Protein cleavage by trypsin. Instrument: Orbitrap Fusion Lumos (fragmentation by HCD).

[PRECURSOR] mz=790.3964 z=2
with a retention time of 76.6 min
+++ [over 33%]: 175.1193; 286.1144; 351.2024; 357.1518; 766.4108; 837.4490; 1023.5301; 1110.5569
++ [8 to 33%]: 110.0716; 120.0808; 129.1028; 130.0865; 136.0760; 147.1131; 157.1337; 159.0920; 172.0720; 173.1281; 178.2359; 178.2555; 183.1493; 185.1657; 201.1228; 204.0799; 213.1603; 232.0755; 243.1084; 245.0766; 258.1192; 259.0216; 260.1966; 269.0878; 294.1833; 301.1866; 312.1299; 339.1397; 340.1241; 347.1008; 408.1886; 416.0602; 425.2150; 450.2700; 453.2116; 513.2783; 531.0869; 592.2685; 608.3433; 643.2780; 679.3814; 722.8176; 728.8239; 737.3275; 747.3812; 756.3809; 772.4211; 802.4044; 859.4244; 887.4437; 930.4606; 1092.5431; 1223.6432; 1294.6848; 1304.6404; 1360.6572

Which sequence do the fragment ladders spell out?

A precursor at m/z 790.3964 with charge 2+ means a neutral mass of 1578.778 Da.

Reading the y ions from the C-terminus, with water plus a proton (19.018) as the start:
y1 147.1131: +128.0953 = K
y2 294.1833: +147.0702 = F
y3 351.2024: +57.0191 = G
y4 450.2700: +99.0676 = V
y6 608.3433: +158.0733 = perhaps A + S, or G + T (order unknown)
y7 679.3814: +71.0381 = A
y8 766.4108: +87.0294 = S
y9 837.4490: +71.0382 = A
y10 1023.5301: +186.0811 = W
y11 1110.5569: +87.0268 = S
y12 1223.6432: +113.0863 = L/I
y13 1294.6848: +71.0416 = A
Remaining mass between the last y ion and MH+: 285.10 = residues left unassigned

b ladder, read from the N-terminal end, beginning with a proton (1.007):
b2 172.0720: +171.0647 = perhaps G + N (order unknown)
b3 286.1144: +114.0424 = N
b4 357.1518: +71.0374 = A

The steps fix <171.0647>NALSWASA<158.0733>VGFK, where a mass stands for residues that they leave open. Read L as L or I.

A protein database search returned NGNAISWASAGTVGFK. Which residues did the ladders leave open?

The gap of 171.0647 is NG, calculated 171.064.
The gap of 158.0733 is GT, calculated 158.069.
Its calculated mass is 1578.779 Da, and the precursor gives 1578.778.

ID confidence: secure, 99%
Peak labels: immonium F (120.0808), y1-H2O (129.1028), y1-NH3 (130.0865), y1 (147.1131), immonium W (159.0920), b2 (172.0720), int IS-CO (173.1281), int IS (201.1228), int GNA (243.1084), a3 (258.1192), b3-NH3 (269.0878), b3 (286.1144), y2 (294.1833), b4-H2O (339.1397), b4-NH3 (340.1241), y3 (351.2024), b4 (357.1518), y4 (450.2700), b5-NH3 (453.2116), y6 (608.3433), y7 (679.3814), y8 (766.4108), y9 (837.4490), y10 (1023.5301), y11-H2O (1092.5431), y11 (1110.5569), y12 (1223.6432), y13 (1294.6848)